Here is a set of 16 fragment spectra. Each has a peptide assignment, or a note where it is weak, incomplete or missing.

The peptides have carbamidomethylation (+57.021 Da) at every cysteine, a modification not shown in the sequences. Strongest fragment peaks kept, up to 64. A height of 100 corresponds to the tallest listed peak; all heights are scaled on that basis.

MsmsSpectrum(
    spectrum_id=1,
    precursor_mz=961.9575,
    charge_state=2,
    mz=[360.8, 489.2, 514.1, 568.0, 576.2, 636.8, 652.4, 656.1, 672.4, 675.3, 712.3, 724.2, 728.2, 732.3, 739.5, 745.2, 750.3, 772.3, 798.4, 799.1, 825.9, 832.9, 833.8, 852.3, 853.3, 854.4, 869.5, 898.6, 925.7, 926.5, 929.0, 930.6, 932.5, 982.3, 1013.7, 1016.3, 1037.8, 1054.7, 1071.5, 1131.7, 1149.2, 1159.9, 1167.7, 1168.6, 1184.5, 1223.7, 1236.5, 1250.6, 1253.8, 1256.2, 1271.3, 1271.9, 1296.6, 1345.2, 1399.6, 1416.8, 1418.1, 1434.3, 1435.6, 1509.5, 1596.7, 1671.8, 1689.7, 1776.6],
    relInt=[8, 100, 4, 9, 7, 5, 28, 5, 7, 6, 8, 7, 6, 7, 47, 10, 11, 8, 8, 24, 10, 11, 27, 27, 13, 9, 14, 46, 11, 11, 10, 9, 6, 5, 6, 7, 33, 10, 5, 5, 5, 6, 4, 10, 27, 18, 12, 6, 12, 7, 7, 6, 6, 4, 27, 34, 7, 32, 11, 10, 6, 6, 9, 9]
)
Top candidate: IAAASGNDGENALSYPASSK
Estimated probability: 0.99
Lower-ranked matches: none in contention
Elemental formula: C80H127N23O32; Precursor error: -0.7 ppm
Fragment matches: y5 = 489.2; y6 = 652.4; a8 = 672.4; y7 = 739.5; y16 2+ = 799.1; y8 = 852.3; y8 13C = 853.3; b10-NH3 = 869.5; b11-H2O = 982.3; y10 = 1037.8; b12 = 1071.5; b13-NH3 = 1167.7; b13 = 1184.5; y12 = 1223.7; b14-H2O = 1253.8; b15-H2O = 1416.8; b15 = 1434.3; y14-NH3 = 1435.6; y15 = 1509.5; y16 = 1596.7; b18-H2O = 1671.8; b18 = 1689.7; b19 = 1776.6

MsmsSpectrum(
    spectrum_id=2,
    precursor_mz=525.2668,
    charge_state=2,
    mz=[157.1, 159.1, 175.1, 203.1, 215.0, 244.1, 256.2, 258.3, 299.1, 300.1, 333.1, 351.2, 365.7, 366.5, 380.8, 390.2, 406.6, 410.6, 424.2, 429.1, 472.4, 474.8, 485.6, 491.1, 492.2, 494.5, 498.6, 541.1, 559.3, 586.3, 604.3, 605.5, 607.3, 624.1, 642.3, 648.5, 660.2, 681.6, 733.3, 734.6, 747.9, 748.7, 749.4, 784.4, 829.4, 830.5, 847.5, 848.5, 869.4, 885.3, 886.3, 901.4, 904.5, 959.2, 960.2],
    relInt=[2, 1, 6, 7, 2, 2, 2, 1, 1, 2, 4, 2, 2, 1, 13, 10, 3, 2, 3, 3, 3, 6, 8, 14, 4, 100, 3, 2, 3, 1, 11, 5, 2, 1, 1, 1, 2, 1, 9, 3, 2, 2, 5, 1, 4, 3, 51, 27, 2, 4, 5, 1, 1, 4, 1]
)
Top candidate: TTNELTGWK
Estimated probability: 0.99
Lower-ranked matches: none in contention
Elemental formula: C46H72N12O16; Precursor error: +0.1 ppm
Fragment matches: a2 = 175.1; b2 = 203.1; y2 = 333.1; y3 = 390.2; y7 2+ = 424.2; b4-NH3 = 429.1; y8 2+ = 474.8; y4 = 491.1; y4 13C = 492.2; b5-H2O = 541.1; b5 = 559.3; y5 = 604.3; b6 = 660.2; y6 = 733.3; y7-H2O = 829.4; y7 = 847.5; y7 13C = 848.5; b8-H2O = 885.3; b8-NH3 = 886.3

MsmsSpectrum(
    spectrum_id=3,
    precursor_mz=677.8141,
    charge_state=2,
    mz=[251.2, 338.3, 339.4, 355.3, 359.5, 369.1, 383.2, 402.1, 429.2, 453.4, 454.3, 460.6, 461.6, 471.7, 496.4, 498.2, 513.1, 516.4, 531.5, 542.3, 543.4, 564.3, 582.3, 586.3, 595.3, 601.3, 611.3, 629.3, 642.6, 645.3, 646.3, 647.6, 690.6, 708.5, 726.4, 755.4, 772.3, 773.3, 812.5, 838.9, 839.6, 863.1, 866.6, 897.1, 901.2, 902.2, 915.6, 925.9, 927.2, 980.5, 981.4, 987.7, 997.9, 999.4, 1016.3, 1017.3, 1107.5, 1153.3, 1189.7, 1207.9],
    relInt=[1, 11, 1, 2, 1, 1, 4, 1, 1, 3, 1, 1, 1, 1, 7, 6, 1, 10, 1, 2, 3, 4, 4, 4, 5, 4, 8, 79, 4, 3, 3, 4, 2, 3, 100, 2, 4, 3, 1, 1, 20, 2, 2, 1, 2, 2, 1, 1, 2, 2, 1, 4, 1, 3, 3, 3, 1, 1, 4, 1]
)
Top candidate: ESGLEIPNM[+15.9949]TTF
Estimated probability: 0.40
Lower-ranked matches: ESGLEIP[+15.9949]NMTTF (0.15)
The site of the modification is ambiguous.
Fragment matches (first sequence): b5 = 516.4; y5 = 629.3; y6 = 726.4; y7 = 839.6; b9 = 987.7; b11 = 1189.7

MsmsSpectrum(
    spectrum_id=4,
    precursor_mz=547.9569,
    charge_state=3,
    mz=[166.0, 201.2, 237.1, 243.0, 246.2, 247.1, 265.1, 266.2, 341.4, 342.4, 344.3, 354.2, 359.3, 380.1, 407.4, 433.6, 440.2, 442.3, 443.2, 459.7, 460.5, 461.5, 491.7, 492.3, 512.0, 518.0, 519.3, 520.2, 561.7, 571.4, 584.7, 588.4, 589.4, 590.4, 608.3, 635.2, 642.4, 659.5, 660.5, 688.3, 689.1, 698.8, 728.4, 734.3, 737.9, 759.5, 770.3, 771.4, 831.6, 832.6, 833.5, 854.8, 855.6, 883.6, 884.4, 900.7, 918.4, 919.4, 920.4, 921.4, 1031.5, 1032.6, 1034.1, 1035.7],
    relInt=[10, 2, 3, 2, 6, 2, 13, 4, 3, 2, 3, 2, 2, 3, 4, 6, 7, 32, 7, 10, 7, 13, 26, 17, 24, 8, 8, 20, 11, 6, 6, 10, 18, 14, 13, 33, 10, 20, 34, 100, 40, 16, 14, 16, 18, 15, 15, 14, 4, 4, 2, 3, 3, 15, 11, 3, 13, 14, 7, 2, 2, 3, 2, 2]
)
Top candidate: RADLDAQLVADN[+0.9840]IAR
Estimated probability: 0.95
Lower-ranked matches: none in contention
Elemental formula: C68H116N22O25; Precursor error: +0.4 ppm
Fragment matches: y2 = 246.2; y3-H2O = 341.4; y3 = 359.3; b8 2+ = 442.3; y5 = 589.4; b6 or b12 2+ = 642.4; y6 = 660.5; y7 = 759.5; b8 = 883.6; b8 13C = 884.4; b10-H2O = 1035.7

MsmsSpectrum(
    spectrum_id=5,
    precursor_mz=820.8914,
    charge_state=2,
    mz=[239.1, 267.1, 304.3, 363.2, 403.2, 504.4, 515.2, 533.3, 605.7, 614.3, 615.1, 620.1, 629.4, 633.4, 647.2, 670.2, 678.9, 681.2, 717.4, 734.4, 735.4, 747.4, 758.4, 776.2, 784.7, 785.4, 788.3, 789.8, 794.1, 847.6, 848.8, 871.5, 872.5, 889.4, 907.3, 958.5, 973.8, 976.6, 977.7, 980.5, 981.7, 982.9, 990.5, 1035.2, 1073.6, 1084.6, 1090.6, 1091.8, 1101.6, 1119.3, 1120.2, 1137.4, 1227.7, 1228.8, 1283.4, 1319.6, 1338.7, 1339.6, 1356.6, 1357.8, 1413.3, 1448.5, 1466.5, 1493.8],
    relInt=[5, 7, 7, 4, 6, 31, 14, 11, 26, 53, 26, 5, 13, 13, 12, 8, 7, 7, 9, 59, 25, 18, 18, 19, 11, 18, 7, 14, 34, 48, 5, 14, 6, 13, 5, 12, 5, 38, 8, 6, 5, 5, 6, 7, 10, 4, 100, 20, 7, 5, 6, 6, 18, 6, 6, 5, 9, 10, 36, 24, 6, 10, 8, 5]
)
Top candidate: [+42.0106]-ELEHNELTETVER
Estimated probability: 0.85
Lower-ranked matches: none in contention
Elemental formula: C68H109N19O28; Precursor error: -0.4 ppm
Fragment matches: b2-H2O = 267.1; y2 = 304.3; y3 = 403.2; y4 = 504.4; b4-H2O = 533.3; y10 2+ = 614.3; y5 = 633.4; b5-H2O = 647.2; y11 2+ = 678.9; y6-NH3 = 717.4; y6 = 734.4; y6 13C = 735.4; b6-H2O = 776.2; b6 = 794.1; y7 = 847.6; y7 13C = 848.8; b7-H2O = 889.4; b7 = 907.3; y8-H2O = 958.5; y8 = 976.6; y8 13C = 977.7; a8 = 980.5; b8-H2O = 990.5; y9-NH3 = 1073.6; y9 = 1090.6; y9 13C = 1091.8; b9 = 1137.4; y10 = 1227.7; y10 13C = 1228.8; b11-H2O = 1319.6; y11-H2O = 1338.7; y11-NH3 = 1339.6; y11 = 1356.6; y11 13C = 1357.8; b12-H2O = 1448.5; b12 = 1466.5

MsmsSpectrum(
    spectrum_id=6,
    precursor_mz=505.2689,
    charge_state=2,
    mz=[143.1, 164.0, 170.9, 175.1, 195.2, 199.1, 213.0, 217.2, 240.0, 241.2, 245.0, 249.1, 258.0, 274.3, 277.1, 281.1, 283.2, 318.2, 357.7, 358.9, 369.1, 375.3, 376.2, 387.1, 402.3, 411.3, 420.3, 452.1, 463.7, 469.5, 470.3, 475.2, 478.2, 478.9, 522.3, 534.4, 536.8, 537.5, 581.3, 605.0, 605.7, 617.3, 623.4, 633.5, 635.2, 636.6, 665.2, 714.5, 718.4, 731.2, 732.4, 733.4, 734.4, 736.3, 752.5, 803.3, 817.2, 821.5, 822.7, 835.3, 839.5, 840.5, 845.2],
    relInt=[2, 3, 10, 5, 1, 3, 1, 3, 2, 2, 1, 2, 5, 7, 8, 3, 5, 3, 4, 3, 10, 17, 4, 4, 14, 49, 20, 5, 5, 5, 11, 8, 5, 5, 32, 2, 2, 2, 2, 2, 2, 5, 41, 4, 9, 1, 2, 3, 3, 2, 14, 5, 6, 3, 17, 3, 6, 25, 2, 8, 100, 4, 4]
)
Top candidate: GISETFTVR
Estimated probability: 0.99
Lower-ranked matches: none in contention
Elemental formula: C44H72N12O15; Precursor error: -0.8 ppm
Fragment matches: a2 = 143.1; y1 = 175.1; y2 = 274.3; b4-H2O = 369.1; y3 = 375.3; y3 13C = 376.2; y7-H2O 2+ = 411.3; y7 2+ = 420.3; b5-H2O = 470.3; y4 = 522.3; b6-H2O = 617.3; y5 = 623.4; b6 = 635.2; b7-H2O = 718.4; y6-H2O = 734.4; b7 = 736.3; y6 = 752.5; y7-H2O = 821.5; b8 = 835.3; y7 = 839.5; y7 13C = 840.5

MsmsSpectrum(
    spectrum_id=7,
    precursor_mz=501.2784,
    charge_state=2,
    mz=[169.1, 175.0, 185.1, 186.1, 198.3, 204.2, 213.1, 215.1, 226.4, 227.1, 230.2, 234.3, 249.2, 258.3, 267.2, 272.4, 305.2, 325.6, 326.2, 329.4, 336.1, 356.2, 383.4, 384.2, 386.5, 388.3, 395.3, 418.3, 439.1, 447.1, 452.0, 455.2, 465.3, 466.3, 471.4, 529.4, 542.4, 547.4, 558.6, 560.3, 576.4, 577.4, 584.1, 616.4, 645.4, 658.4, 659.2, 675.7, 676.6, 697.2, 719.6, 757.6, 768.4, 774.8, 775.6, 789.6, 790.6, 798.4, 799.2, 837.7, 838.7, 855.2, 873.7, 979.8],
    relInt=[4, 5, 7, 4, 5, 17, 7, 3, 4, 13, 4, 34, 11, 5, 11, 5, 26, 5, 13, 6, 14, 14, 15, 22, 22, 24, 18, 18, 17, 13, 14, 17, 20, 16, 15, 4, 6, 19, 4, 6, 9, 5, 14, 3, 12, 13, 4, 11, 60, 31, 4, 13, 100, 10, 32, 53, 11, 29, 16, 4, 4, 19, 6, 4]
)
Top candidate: [+27.9949]-VVVEEIASK
Estimated probability: 0.90
Lower-ranked matches: none in contention
Elemental formula: C44H76N10O16; Precursor error: -1.8 ppm
Fragment matches: b2 = 227.1; y2 = 234.3; y3 = 305.2; b3 = 326.2; y7 2+ = 388.3; y4 = 418.3; b4 = 455.2; y5-H2O = 529.4; y5 = 547.4; y6-H2O = 658.4; y6-H2O 13C = 659.2; y6 = 676.6; b6 = 697.2; b7 = 768.4; y7 = 775.6

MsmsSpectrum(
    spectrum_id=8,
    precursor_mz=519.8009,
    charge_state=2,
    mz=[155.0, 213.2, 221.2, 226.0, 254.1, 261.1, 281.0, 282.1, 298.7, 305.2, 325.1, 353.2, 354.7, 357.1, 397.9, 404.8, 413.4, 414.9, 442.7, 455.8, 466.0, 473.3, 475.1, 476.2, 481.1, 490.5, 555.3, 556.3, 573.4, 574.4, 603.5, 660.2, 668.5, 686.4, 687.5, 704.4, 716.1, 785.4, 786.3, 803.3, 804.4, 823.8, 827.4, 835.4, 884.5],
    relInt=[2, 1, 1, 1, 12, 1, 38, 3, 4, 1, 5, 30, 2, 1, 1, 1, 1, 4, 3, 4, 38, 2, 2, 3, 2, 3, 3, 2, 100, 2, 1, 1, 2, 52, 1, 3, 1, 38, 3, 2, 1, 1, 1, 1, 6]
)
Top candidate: [+26.0157]-GAVVLPNGTGK
Estimated probability: 0.85
Lower-ranked matches: none in contention
Precursor error: +0.3 ppm
Fragment matches: b2 = 155.0; b3 = 254.1; a4 = 325.1; b4 = 353.2; y9 2+ = 442.7; y5 = 476.2; y6-H2O = 555.3; y6 = 573.4; y6 13C = 574.4; y7-H2O = 668.5; y7 = 686.4; y7 13C = 687.5; y8 = 785.4; y8 13C = 786.3; y9 = 884.5

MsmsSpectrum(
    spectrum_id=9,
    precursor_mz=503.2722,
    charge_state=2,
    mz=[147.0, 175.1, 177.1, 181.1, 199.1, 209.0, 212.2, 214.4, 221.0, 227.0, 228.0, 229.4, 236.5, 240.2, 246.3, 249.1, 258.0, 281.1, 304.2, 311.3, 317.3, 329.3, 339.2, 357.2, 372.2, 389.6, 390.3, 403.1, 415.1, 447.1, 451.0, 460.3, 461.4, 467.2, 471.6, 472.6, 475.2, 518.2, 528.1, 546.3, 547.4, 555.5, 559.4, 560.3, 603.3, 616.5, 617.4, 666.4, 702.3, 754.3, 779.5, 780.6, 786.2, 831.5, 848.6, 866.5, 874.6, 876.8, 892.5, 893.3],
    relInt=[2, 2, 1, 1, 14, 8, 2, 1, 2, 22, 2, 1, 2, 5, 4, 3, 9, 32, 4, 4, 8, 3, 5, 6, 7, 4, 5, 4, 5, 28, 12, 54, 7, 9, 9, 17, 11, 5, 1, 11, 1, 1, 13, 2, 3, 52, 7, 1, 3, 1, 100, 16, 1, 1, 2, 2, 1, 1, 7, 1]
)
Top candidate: [+26.0157]-ISYGVGVER
Estimated probability: 0.85
Lower-ranked matches: none in contention
Precursor error: +0.7 ppm
Fragment matches: y1 = 175.1; a2 = 199.1; b2-H2O = 209.0; b2 = 227.0; y2 = 304.2; b3-H2O = 372.2; b3 = 390.3; y3 = 403.1; b4 = 447.1; y4 = 460.3; y4 13C = 461.4; b5 = 546.3; b5 13C = 547.4; y5 = 559.4; y5 13C = 560.3; b6 = 603.3; y6 = 616.5; y6 13C = 617.4; b7 = 702.3; y7 = 779.5; y7 13C = 780.6; b8 = 831.5; y8 = 866.5

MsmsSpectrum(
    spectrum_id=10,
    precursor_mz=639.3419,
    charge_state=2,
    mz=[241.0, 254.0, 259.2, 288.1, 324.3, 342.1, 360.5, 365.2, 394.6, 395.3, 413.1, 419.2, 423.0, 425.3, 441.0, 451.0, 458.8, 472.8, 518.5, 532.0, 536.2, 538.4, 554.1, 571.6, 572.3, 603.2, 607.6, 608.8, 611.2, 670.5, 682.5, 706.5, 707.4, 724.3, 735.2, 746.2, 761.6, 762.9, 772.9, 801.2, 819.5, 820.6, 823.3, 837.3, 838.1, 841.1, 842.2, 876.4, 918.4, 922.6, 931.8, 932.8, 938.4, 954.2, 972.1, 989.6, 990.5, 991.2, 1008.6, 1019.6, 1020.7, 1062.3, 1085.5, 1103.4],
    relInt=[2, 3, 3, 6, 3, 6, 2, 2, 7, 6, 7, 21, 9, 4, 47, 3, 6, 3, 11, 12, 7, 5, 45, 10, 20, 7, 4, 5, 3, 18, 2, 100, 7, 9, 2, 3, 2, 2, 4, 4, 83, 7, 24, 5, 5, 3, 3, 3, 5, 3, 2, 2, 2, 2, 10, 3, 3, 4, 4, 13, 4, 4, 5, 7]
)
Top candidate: EETVISTVMLR
Estimated probability: 0.99
Lower-ranked matches: none in contention
Elemental formula: C54H96N14O19S; Precursor error: -0.3 ppm
Fragment matches: b2-H2O = 241.0; b2 = 259.2; y2 = 288.1; b3-H2O = 342.1; y3 = 419.2; b4-H2O = 441.0; y4 = 518.5; b5-H2O = 554.1; b5 = 572.3; y6 = 706.5; y6 13C = 707.4; y7 = 819.5; y7 13C = 820.6; y9 = 1019.6; y9 13C = 1020.7; b10-H2O = 1085.5; b10 = 1103.4

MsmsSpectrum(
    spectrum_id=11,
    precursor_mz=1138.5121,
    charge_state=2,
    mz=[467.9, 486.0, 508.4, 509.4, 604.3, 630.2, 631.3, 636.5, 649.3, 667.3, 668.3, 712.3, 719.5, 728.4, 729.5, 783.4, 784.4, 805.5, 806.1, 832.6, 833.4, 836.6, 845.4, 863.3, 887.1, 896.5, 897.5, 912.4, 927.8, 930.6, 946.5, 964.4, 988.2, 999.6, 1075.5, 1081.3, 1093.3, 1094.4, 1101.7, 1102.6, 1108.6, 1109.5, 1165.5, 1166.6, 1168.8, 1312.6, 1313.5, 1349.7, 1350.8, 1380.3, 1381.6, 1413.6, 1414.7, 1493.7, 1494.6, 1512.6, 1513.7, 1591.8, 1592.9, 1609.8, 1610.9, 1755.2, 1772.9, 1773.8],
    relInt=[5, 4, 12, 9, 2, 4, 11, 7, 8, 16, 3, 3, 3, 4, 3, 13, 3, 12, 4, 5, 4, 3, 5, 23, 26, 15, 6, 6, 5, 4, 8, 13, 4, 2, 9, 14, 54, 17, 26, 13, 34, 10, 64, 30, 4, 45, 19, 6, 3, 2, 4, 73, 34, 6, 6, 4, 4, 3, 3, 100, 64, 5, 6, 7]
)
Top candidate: N[+0.9840]GESDYPVTFGPDIM[+15.9949]NYLAR
Estimated probability: 0.95
Lower-ranked matches: none in contention
Elemental formula: C100H146N24O35S; Precursor error: -0.3 ppm
Fragment matches: y5 = 636.5; b6-H2O = 649.3; b6 = 667.3; b6 13C = 668.3; y6 = 783.4; y6 13C = 784.4; y14 2+ = 805.5; b8-H2O = 845.4; b8 = 863.3; y15 2+ = 887.1; y7 = 896.5; y7 13C = 897.5; b9-H2O = 946.5; b9 = 964.4; y17 2+ = 988.2; y19 2+ = 1081.3; y9 = 1108.6; y9 13C = 1109.5; y10 = 1165.5; y10 13C = 1166.6; y11 = 1312.6; y11 13C = 1313.5; y12 = 1413.6; y12 13C = 1414.7; b14 = 1493.7; y13 = 1512.6; y13 13C = 1513.7; y14-H2O = 1591.8; y14-H2O 13C = 1592.9; y14 = 1609.8; y14 13C = 1610.9; y15 = 1772.9; y15 13C = 1773.8

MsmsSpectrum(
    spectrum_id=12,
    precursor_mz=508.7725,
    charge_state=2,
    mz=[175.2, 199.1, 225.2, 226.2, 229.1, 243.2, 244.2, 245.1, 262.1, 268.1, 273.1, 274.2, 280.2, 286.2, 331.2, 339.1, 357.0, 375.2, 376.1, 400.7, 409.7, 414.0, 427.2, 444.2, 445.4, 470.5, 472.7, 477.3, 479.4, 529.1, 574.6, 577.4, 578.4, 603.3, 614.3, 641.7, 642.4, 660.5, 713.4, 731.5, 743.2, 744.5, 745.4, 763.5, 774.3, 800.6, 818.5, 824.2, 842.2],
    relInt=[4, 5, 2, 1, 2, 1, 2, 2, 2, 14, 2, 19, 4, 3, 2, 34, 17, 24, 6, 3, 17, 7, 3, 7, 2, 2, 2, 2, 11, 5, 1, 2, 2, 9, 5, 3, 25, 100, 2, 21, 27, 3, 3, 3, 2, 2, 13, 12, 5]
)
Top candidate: [+27.9949]-AVSAGDLTVR
Estimated probability: 0.90
Lower-ranked matches: none in contention
Elemental formula: C42H73N13O16; Precursor error: +0.6 ppm
Fragment matches: y1 = 175.2; b2 = 199.1; b3-H2O = 268.1; y2 = 274.2; b3 = 286.2; b4-H2O = 339.1; b4 = 357.0; y3 = 375.2; y3 13C = 376.1; y8 2+ = 409.7; b5 = 414.0; b6 = 529.1; y5 = 603.3; a7 = 614.3; b7 = 642.4; y6 = 660.5; y7-H2O = 713.4; y7 = 731.5; b8 = 743.2; y8 = 818.5; b9 = 842.2

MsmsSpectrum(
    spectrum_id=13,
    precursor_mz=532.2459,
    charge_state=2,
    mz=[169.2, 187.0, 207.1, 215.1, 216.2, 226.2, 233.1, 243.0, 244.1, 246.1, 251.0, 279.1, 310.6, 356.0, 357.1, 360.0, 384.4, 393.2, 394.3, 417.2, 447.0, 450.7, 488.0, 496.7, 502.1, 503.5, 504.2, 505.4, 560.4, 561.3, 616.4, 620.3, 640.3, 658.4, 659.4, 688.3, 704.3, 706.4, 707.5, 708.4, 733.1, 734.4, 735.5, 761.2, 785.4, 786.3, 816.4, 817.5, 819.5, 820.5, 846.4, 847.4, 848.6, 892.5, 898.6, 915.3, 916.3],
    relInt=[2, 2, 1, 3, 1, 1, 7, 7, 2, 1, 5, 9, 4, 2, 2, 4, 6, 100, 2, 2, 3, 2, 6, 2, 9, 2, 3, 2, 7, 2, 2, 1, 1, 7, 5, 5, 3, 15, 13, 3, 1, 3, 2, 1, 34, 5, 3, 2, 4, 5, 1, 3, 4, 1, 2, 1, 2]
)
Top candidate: YDPQSLGHF
Estimated probability: 0.99
Lower-ranked matches: none in contention
Elemental formula: C49H66N12O15; Precursor error: +0.2 ppm
Fragment matches: a2 = 251.0; b2 = 279.1; y3 = 360.0; y7 2+ = 393.2; y8 2+ = 450.7; b4 = 504.2; y5 = 560.4; y5 13C = 561.3; y6 = 688.3; b6 = 704.3; y7 = 785.4; y7 13C = 786.3

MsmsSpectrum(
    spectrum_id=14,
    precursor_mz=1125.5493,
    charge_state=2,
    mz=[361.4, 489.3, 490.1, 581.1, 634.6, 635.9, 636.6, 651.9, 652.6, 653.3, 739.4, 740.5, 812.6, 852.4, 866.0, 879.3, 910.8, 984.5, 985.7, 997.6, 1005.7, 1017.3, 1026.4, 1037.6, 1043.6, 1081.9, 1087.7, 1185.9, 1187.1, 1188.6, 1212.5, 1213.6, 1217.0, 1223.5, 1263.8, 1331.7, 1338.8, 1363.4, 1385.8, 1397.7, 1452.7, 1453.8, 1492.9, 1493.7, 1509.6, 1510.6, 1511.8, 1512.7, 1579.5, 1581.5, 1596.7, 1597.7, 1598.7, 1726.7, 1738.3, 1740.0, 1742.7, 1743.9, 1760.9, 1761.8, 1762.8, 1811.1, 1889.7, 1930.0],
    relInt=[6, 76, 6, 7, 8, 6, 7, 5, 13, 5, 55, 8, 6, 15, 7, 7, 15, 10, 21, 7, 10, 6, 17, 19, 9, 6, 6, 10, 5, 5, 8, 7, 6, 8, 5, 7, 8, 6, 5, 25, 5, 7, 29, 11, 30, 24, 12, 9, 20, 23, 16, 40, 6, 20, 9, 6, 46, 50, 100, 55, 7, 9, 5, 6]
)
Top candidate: NVLIAAASGNDGENALSYPASSK at M+1
Estimated probability: 0.70
Lower-ranked matches: NVLIAAASGN[+0.9840]DGENALSYPASSK (0.15)
The extra dalton could be deamidation or an isotope peak.
Fragment matches (first sequence): y5 = 489.3; y5 13C = 490.1; b7 = 653.3; y7 = 739.4; y8 = 852.4; b11 = 1026.4; y10 = 1037.6; b13 = 1212.5; b13 13C = 1213.6; y12 = 1223.5; y13 = 1338.8; b15 = 1397.7; y14 = 1452.7; y15 = 1509.6; y15 13C = 1510.6; y16 = 1596.7; b17 = 1597.7; b17 13C = 1598.7; b18-H2O = 1742.7; b18-H2O 13C = 1743.9; b18 = 1760.9; b18 13C = 1761.8

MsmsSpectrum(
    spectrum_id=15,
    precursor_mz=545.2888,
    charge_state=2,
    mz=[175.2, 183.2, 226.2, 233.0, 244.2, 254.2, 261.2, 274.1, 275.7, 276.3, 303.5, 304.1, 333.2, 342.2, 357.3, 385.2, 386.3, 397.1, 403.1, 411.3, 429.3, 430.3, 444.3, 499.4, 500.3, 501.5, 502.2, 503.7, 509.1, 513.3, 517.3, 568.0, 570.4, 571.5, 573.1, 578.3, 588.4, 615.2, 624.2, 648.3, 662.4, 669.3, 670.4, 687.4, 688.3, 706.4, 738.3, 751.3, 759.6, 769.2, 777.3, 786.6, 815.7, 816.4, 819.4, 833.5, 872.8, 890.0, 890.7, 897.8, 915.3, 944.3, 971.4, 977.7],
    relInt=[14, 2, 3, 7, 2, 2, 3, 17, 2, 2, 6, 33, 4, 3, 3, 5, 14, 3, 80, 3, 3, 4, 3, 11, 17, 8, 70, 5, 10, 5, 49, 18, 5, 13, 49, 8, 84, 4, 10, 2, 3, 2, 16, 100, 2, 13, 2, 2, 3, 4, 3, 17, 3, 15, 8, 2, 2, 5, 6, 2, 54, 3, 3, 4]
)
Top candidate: [+27.9949]-GFAVVANEVR
Estimated probability: 0.90
Lower-ranked matches: none in contention
Elemental formula: C48H76N14O15; Precursor error: +1.5 ppm
Fragment matches: y1 = 175.2; b2 = 233.0; y2 = 274.1; b3 = 304.1; y3-NH3 = 386.3; b4 or y3 = 403.1; y8 2+ = 429.3; y4-H2O = 499.4; y4-NH3 = 500.3; b5 = 502.2; y4 = 517.3; y5-H2O = 570.4; b6 = 573.1; y5 = 588.4; b7-NH3 or y6-NH3 = 670.4; y6 = 687.4; y6 13C = 688.3; y7 = 786.6; b8 = 816.4; b9 = 915.3

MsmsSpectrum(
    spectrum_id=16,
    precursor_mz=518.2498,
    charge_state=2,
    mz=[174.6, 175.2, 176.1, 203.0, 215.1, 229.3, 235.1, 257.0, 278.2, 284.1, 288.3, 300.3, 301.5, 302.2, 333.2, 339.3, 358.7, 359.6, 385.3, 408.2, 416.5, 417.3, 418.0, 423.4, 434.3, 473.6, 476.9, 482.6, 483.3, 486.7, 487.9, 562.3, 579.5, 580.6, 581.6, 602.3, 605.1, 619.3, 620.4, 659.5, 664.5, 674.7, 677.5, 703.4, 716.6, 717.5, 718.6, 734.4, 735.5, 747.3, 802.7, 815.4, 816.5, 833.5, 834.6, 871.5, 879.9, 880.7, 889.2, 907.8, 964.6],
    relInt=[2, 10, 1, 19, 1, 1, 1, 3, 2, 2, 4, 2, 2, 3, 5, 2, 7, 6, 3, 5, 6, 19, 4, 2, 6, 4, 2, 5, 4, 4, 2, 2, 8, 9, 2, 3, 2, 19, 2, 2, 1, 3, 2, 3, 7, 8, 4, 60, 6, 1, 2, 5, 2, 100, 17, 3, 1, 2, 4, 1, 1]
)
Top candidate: AMVN[+0.9840]GQTWK
Estimated probability: 0.95
Lower-ranked matches: none in contention
Elemental formula: C45H70N12O14S; Precursor error: -0.5 ppm
Fragment matches: a2 = 175.2; b2 = 203.0; b3 = 302.2; y2 = 333.2; b4 or y7 2+ = 417.3; y3 = 434.3; y4 = 562.3; y5 = 619.3; y5 13C = 620.4; b7 = 703.4; y6 = 734.4; y6 13C = 735.5; y7-H2O = 815.4; y7 = 833.5; y7 13C = 834.6; b8-H2O = 871.5

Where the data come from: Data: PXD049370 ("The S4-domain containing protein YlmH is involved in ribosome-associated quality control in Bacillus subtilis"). Species of origin: Bacillus subtilis subsp. subtilis str. 168. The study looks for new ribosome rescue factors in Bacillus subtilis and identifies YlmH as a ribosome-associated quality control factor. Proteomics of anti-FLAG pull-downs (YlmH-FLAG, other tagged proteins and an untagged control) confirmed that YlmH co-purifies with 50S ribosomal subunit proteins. FLAG-tagged protein pulled down with anti-FLAG M2 beads from LB-grown cells, SDS-PAGE, in-gel trypsin digestion, C18 cleanup; Easy-nLC 1200, 50 cm C18 column, 60 min gradient, Q Exactive Plus, HCD, label-free. Peptides were generated by digestion with trypsin. Note that the instrument was Q Exactive Plus. Fragment m/z values are accurate only to about 0.5.